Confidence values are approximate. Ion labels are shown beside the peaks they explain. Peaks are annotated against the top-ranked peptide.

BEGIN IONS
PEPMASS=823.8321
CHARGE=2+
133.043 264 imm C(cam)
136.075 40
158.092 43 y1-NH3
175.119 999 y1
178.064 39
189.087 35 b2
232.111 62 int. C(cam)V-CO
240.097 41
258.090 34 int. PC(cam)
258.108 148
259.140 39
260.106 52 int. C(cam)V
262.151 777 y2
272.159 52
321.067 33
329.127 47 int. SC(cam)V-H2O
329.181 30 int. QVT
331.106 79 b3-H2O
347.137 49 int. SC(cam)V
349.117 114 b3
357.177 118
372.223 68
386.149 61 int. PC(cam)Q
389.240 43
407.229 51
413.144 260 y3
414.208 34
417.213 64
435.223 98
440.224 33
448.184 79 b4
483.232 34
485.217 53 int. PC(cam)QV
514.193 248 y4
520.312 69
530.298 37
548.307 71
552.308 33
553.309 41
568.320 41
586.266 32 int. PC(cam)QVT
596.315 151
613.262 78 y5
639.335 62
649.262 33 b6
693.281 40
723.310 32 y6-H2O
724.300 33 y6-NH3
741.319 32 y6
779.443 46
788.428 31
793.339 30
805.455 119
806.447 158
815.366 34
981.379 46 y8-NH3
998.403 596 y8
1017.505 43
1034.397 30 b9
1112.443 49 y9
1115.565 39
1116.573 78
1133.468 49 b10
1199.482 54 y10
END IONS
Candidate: TSC(cam)VSNPC(cam)QVTC(triox)SR (90%)
Formula: C60H103N21O27S3
Precursor mass error: +0.1 ppm
Cleavages seen: 11 of 13
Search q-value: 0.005
Order taken from the database: T1-S2, P7-C8

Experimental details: Organism: Homo sapiens. The sample: material: laser-microdissected glomeruli from FFPE kidney allograft biopsy. Enzyme: trypsin. The instrument was Orbitrap Fusion Lumos.